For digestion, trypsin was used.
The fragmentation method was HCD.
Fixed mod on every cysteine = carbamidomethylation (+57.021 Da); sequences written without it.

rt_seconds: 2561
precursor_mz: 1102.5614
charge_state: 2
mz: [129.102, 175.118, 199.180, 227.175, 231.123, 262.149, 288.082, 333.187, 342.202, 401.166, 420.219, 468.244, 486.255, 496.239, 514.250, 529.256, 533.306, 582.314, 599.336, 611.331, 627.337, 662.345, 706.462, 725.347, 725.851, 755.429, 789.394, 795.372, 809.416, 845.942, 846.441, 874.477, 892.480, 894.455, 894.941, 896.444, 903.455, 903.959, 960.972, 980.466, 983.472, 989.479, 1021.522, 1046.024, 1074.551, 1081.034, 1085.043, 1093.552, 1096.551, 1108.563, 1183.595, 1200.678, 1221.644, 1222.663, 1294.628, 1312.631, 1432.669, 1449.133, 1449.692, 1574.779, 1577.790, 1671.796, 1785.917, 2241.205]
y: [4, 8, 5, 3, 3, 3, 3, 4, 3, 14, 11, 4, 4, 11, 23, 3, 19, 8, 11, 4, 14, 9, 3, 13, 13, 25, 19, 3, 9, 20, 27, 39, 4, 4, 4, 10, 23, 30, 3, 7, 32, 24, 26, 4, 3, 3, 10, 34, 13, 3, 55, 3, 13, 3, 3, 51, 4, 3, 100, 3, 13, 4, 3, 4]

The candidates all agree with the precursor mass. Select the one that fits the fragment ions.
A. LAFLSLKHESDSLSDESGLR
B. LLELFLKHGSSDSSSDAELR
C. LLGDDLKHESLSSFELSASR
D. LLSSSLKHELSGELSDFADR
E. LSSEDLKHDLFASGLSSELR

LLGDDLKHESLSSFELSASR, labeled C. Matched b and y fragment ions: 2 for A, 5 for B, 31 for C, 4 for D and 3 for E.

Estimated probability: 0.99
Assignments: 1449.692 [y13] | 1183.595 [y11] | 1312.631 [y12] | 874.477 [b8-H2O] | 1093.552 [prec-H2O++] | 983.472 [y9] | 903.959 [y16++ isotope] | 846.441 [y15++ isotope] | 1021.522 [b9] | 755.429 [b7] | 989.479 [y18++] | 903.455 [y16++] | 514.250 [b5] | 845.942 [y15++] | 789.394 [y14++] | 533.306 [y5] | 401.166 [LGDD internal] | 627.337 [b6] | 725.851 [y13++ isotope] | 1221.644 [b11] | 1577.790 [y14] | 725.347 [y13++] | 1096.551 [y10] | 420.219 [y4] | 496.239 [b5-H2O] | 599.336 [a6] | 896.444 [y8] | 809.416 [y7] | 662.345 [y6] | 175.118 [y1] | 980.466 [y18-H2O++] | 199.180 [a2] | 894.455 [y16-H2O++] | 892.480 [b8] | 611.331 [b11++] | 486.255 [a5] | 894.941 [y16-NH3++] | 1671.796 [b15] | 333.187 [y3] | 1046.024 [y19++] | 1432.669 [y13-NH3] | 227.175 [b2] | 1108.563 [b10] | 288.082 [GDD internal] | 1294.628 [y12-H2O] | 960.972 [y17++] | 262.149 [y2]